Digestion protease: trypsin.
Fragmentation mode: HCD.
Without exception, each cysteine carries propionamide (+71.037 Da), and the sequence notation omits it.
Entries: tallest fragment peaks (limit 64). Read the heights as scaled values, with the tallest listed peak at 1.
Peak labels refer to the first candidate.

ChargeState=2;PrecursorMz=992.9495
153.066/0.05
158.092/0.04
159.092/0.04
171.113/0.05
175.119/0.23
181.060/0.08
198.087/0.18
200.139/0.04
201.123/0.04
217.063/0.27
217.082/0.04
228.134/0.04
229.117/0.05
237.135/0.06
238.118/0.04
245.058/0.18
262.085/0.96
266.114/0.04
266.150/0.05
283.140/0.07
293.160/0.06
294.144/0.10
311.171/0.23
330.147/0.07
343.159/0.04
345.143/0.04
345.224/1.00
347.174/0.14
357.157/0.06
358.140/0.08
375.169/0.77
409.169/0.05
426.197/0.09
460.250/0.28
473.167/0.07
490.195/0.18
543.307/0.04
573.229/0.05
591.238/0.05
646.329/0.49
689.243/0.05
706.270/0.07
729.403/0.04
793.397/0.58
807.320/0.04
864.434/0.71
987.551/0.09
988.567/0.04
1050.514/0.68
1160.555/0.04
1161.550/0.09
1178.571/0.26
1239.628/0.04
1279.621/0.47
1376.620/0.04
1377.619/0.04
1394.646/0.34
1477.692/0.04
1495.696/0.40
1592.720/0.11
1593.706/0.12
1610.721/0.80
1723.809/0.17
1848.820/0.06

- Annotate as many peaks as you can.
  - 175.119: y1 +R
- 345.224: y3 +GL
- 460.250: y4 +D
- 646.329: y5 +W
- 793.397: y6 +F
- 864.434: y7 +A
- 1050.514: y8 +W
- 1178.571: y9 +Q
- 1279.621: y10 +T
- 1394.646: y11 +D
- 1495.696: y12 +T
- 1610.721: y13 +D
- 1723.809: y14 +I
- 262.085: b2 +M[+15.9949]N
- 375.169: b3 +I
- 490.195: b4 +D
- 591.238: b5 +T
- 706.270: b6 +D
- 807.320: b7 +T
- 158.092: y1-NH3
- 1160.555: y9-H2O
- 1161.550: y9-NH3
- 1377.619: y11-NH3
- 1477.692: y12-H2O
- 1592.720: y13-H2O
- 1593.706: y13-NH3
- 198.087: b2-CH4SO
- 245.058: b2-NH3
- 311.171: b3-CH4SO
- 357.157: b3-H2O
- 358.140: b3-NH3
- 426.197: b4-CH4SO
- 473.167: b4-NH3
- 573.229: b5-H2O
- 689.243: b6-NH3
- 347.174: a3
- 171.113: internal GL
- 200.139: internal NI-CO
- 201.123: internal ID-CO
- 217.082: internal DT
- 228.134: internal NI
- 229.117: internal ID
- 343.159: internal NID
- 345.143: internal DTQ
- 159.092: W immonium

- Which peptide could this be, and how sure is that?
  M[+15.9949]NIDTDTQWAFWDGLR
Reliability: confident, 99%
Could also be: none close

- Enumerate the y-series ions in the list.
  y1, y3, y4, y5, y6, y7, y8, y9, y10, y11, y12, y13 and y14.